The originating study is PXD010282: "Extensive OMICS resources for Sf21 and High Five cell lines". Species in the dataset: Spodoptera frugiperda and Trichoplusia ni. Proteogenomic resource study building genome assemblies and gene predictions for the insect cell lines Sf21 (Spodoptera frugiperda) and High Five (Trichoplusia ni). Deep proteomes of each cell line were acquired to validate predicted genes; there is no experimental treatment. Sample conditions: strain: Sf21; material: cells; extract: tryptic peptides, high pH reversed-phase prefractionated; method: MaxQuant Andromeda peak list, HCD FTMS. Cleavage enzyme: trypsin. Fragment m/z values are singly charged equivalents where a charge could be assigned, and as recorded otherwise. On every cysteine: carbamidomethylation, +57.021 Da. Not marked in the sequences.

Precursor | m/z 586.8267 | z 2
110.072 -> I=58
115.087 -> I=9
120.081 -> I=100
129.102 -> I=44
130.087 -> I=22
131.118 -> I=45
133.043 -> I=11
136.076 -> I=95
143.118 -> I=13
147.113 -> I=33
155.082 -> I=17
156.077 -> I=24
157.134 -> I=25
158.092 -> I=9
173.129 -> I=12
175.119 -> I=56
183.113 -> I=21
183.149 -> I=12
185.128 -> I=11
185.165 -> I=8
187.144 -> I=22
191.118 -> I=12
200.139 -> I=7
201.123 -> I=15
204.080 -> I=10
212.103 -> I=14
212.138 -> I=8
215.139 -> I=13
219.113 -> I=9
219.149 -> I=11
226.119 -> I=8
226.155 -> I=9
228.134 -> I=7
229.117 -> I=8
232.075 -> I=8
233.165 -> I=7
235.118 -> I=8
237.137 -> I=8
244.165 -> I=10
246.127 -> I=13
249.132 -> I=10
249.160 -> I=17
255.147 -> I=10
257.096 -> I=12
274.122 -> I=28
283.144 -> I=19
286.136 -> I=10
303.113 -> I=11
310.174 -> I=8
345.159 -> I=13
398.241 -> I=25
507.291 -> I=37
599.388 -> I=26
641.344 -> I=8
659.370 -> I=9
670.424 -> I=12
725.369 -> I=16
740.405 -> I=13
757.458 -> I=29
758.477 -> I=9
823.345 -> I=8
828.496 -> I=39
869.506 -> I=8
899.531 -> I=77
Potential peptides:
#1 LCAASAPTLLR | very strong, 99%
Elemental formula: C50H89N15O15S
Calculated mass: 1171.6383 Da
Matched intensity: 25%
Bonds covered: 6 of 10
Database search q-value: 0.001
Precursor neutral mass: 1171.639 Da
Assignments: 133.043 is imm(C(cam)) | 158.092 is y1-NH3 | 175.119 is y1 | 246.127 is a2 | 274.122 is b2 | 303.113 is int(CAA) | 345.159 is b3 | 599.388 is y5 | 670.424 is y6 | 757.458 is y7 | 828.496 is y8 | 899.531 is y9